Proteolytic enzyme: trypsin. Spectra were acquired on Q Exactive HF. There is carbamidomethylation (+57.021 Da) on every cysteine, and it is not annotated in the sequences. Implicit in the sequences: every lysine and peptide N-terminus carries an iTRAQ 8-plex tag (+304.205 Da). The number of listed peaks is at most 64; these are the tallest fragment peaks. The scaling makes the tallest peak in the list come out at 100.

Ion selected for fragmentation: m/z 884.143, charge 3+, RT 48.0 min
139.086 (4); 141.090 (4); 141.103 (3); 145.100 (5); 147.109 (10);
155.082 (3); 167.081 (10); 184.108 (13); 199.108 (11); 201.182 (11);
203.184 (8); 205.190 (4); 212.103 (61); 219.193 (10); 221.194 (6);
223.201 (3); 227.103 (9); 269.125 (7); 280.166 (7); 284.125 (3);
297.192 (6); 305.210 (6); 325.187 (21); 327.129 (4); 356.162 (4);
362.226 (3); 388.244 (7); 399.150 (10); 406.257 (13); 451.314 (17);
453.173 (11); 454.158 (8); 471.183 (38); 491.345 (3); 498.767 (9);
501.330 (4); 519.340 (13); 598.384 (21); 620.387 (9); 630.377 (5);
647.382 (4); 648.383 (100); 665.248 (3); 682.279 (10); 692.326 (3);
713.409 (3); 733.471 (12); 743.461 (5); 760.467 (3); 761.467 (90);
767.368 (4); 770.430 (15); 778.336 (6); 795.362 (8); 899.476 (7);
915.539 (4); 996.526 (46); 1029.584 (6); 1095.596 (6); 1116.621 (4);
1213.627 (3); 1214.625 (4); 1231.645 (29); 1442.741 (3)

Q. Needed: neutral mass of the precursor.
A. The expression (m/z − 1.00728) × 3 evaluates to 2649.407 Da.

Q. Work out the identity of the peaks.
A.
155.082: internal PG
184.108: internal PN-CO
199.108: internal PE-CO
212.103: internal PN
227.103: internal PE
269.125: internal PGN
284.125: internal PEG
305.210: intact tag
325.187: internal PNI
327.129: internal DPN
399.150: internal PEGD
406.257: b1
451.314: y1
471.183: internal PGNSD
491.345: a2
498.767: y6++
501.330: b2-H2O
519.340: b2
598.384: y2
620.387: a3
630.377: b3-H2O
648.383: b3
713.409: y3
733.471: a4
743.461: b4-H2O
761.467: b4
770.430: y4
899.476: y5
915.539: b6
996.526: y6
1029.584: b7
1095.596: y7
1116.621: b8
1213.627: b9-H2O
1214.625: b9-NH3
1231.645: b9
1442.741: b11

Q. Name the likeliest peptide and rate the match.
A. {"TLEIPGNSDPNIVPEGDFK": "99%"}

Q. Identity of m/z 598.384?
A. m/z 598.384 is labelled y2, which refers to the last 2 residues (FK), charge 1+.

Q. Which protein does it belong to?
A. Uncharacterized protein (LOC102189753, A0A452FKE5), residues 938 to 956; it is shared, with other genes numbering 1.

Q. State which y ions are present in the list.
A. y1, y2, y3, y4, y5, y6 and y7.

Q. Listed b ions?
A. b1, b2, b3, b4, b6, b7, b8, b9 and b11.